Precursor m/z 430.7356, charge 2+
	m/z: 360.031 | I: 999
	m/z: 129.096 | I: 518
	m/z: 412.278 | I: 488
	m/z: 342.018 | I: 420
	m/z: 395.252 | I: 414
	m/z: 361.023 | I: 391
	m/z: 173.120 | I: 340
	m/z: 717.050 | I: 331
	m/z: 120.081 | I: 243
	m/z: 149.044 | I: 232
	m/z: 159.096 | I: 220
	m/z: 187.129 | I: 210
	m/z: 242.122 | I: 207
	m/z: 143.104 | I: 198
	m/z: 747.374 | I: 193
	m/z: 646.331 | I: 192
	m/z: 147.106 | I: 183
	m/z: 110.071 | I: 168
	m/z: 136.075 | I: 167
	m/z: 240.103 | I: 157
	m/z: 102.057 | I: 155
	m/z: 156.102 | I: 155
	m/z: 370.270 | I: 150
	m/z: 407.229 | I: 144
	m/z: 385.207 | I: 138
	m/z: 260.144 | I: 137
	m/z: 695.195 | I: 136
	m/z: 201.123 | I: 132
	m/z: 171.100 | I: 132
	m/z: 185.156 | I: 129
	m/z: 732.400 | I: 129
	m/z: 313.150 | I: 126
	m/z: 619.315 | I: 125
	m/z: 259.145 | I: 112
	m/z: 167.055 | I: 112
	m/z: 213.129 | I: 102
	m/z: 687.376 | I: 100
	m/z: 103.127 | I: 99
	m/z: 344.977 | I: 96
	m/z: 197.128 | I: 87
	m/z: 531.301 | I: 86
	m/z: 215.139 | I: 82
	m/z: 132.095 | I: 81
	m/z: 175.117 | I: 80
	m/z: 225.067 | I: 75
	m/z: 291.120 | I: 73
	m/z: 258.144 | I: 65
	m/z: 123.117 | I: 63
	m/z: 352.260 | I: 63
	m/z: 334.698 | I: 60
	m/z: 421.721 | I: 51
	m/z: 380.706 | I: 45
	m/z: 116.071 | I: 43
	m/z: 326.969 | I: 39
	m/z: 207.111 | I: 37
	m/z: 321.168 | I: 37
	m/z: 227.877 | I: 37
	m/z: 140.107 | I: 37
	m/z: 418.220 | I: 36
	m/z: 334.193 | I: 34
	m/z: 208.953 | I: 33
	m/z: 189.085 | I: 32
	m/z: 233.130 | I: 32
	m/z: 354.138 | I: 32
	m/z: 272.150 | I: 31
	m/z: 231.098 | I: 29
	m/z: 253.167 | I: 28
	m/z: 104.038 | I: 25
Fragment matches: {"175.117": "y1", "418.220": "y3", "531.301": "y4", "646.331": "y5", "747.374": "y6", "215.139": "b2", "197.128": "b2-H2O", "421.721": "parent-H2O++"}
Assignment: ITDIWGR
Reliability: 0.80

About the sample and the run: Proteolysis: trypsin.